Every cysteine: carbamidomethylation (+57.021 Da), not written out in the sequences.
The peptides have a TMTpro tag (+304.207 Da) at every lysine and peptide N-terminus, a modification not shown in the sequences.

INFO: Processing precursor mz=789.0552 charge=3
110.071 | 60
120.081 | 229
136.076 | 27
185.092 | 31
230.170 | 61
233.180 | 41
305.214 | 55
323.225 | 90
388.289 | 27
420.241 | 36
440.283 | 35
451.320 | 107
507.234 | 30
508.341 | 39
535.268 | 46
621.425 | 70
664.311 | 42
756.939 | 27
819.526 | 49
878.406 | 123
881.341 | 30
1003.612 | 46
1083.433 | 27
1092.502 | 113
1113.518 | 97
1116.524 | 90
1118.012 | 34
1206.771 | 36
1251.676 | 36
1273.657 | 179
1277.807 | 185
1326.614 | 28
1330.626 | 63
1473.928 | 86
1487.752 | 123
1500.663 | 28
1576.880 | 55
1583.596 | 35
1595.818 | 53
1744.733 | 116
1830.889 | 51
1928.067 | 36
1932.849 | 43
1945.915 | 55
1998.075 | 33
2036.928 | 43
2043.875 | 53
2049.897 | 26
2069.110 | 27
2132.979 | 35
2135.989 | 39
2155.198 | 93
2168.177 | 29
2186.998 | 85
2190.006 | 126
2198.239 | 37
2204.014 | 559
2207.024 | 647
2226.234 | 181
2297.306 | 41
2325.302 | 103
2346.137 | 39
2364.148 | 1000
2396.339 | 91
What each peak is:
- tag ion, 305.214
- b1, 420.241
- y1, 451.320
- y2, 508.341
- b2, 535.268
- y3, 621.425
- b3, 664.311
- b5, 878.406
- b7, 1092.502
- y9, 1273.657
- y11, 1487.752
- b11, 1500.663
- b13, 1744.733
- y14, 1830.889
- y15, 1945.915
What it could be:
  DDEVDVDGTVEEDLGK + a sodium ion in place of a proton (+21.982 Da) (site open) [90%]
Measured neutral mass: 2364.144 Da

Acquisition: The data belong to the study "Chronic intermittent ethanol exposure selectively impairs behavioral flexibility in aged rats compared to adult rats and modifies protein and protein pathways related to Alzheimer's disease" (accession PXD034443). The sample analysed here came from Rattus norvegicus. Recorded for this sample: material: hippocampus; time: aged (70 weeks old at start); tmt mix: ethanol gavage and water gavage rats; fraction: 22. Digestion was done with trypsin. Recorded on Q Exactive HF.